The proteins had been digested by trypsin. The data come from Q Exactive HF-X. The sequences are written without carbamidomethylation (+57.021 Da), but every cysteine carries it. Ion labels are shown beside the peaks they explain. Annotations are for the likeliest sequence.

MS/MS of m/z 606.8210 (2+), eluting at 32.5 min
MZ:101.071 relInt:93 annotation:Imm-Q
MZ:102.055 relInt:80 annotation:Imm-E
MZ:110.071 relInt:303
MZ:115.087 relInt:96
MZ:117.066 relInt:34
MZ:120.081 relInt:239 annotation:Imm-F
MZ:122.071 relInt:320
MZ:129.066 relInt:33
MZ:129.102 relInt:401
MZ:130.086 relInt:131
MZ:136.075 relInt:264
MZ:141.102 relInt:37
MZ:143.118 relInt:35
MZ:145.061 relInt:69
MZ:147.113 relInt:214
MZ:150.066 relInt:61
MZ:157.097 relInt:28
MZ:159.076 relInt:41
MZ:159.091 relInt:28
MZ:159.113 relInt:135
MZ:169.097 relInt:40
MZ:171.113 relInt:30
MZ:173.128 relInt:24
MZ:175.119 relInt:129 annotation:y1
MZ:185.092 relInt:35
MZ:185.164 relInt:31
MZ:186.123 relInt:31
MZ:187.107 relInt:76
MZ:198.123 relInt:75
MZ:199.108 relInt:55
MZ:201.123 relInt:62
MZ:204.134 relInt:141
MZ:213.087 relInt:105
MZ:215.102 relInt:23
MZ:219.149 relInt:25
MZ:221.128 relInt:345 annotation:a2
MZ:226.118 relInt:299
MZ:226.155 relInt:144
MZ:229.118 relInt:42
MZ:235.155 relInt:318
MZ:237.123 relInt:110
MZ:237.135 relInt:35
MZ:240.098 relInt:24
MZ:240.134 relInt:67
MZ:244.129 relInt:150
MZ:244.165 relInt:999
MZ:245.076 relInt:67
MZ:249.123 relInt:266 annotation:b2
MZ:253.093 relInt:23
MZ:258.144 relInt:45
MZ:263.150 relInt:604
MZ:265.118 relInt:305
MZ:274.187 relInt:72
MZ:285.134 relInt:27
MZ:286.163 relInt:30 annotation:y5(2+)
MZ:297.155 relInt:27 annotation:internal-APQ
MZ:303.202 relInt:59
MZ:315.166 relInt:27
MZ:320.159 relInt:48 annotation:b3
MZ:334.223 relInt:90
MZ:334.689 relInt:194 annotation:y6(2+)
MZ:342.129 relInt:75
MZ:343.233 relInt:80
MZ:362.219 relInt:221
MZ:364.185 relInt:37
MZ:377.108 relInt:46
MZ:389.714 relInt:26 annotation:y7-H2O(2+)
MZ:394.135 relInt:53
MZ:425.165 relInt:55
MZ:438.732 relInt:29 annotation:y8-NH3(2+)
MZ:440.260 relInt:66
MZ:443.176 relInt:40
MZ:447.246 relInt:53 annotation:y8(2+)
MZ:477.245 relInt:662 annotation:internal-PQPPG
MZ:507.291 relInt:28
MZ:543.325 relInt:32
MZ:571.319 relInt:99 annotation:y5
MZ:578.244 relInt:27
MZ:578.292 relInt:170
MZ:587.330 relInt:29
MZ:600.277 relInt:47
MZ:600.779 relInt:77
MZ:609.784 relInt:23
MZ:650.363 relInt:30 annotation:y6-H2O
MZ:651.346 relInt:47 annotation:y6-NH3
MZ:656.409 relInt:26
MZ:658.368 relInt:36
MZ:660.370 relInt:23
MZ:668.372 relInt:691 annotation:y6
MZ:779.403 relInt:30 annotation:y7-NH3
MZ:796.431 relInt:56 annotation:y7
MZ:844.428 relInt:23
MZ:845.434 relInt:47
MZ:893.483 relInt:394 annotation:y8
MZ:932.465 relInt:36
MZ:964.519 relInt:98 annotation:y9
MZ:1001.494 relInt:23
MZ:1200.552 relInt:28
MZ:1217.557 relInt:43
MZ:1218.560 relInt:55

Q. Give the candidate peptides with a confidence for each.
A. TFAPQPPGLER
Chance of being right: 99%
Runners-up: none close

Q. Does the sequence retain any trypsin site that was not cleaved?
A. Zero missed sites.

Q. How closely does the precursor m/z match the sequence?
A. theoretical_mz=606.8222; error=-2.0 ppm.